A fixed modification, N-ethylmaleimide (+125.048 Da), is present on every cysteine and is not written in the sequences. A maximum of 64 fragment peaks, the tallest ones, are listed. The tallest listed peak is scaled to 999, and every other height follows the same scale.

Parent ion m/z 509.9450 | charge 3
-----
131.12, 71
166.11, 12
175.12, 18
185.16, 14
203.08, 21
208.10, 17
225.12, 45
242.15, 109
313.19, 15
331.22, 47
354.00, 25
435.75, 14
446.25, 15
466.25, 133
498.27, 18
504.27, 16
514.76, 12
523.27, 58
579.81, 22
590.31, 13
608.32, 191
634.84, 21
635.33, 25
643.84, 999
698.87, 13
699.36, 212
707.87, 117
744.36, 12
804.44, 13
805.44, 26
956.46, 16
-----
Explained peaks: 175.12 [y1 +R], 331.22 [y2 +R], 166.11 [y2^2], 446.25 [y3 +D], 466.25 [y8^2], 523.27 [y9^2 +N], 579.81 [y10^2 +L], 608.32 [y11^2 +G], 643.84 [y12^2 +A], 707.87 [y13^2 +Q], 242.15 [b2 +LQ], 313.19 [b3 +A], 744.36 [y6-NH3], 514.76 [y9-NH3^2], 634.84 [y12-H2O^2], 635.33 [y12-NH3^2], 698.87 [y13-H2O^2], 699.36 [y13-NH3^2], 225.12 [b2-NH3], 504.27 [prec-NH3^3]
Top hit: LQAGLNGLSLDDRR 99%
Mods: none; Chemical formula: C63H110N22O22; Error: -2.2 ppm; Bond coverage: 9 of 13; Measured neutral mass: 1526.813 Da; Order taken from the database: G7-D11

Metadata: The study's record names Yarrowia lipolytica and Rhodotorula toruloides. Experimental condition: strain: IFO0880; material: cells; method: label-free data-dependent acquisition, Orbitrap Fusion Lumos. Peptides were produced with trypsin as the protease. Spectra were acquired by HCD fragmentation.